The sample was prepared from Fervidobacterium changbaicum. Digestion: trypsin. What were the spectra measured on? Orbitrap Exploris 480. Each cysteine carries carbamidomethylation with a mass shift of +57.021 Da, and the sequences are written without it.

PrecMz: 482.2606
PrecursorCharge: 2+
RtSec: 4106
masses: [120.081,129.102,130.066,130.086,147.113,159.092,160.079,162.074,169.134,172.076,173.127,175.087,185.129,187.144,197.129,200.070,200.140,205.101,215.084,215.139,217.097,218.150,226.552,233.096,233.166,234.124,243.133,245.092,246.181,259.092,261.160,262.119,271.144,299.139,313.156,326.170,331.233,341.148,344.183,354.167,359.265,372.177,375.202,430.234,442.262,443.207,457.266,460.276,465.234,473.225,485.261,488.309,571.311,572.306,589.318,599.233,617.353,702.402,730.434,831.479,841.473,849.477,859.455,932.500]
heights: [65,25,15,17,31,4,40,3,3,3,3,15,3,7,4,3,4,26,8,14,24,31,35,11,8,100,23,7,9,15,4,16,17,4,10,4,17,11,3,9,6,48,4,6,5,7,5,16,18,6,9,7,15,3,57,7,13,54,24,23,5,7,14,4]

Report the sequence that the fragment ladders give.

The precursor is at m/z 482.2606, its charge is 2+, and its neutral mass is 962.507 Da.

The y-ion series, read from the C-terminus, with a start of 19.018 (water plus a proton):
y1 147.113: +128.095 = K
y2 218.150: +71.037 = A
y3 331.233: +113.083 = L/I
y4 460.276: +129.043 = E
y5 589.318: +129.042 = E
y6 702.402: +113.084 = L/I
y7 849.477: +147.075 = F
The gap from the last y ion to the whole peptide (MH+) is 114.04, which corresponds to N

Starting from a proton (1.007), the b series reads from the N-terminus:
b2 262.119: +261.112 = a mass that would fit F + N
b3 375.202: +113.083 = L/I

Assigned peptide NFLEEIAK, theoretical mass 962.507 Da. Telling L from I takes more than these masses.

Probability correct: 99%
Peak annotations: 234.124 is a2; 120.081 is Imm-F; 589.318 is y5; 702.402 is y6; 372.177 is int. LEE; 147.113 is y1; 218.150 is y2; 129.102 is y1-H2O; 243.133 is int. LE; 130.086 is y1-NH3; 331.233 is y3; 262.119 is b2; 460.276 is y4; 571.311 is y5-H2O; 259.092 is int. EE; 215.139 is int. LE-CO; 354.167 is int. LEE-H2O; 485.261 is int. LEEI; 233.166 is int. FL-CO; 849.477 is y7; 245.092 is b2-NH3; 442.262 is y4-H2O; 200.140 is y2-H2O; 375.202 is b3; 261.160 is int. FL; 185.129 is int. IA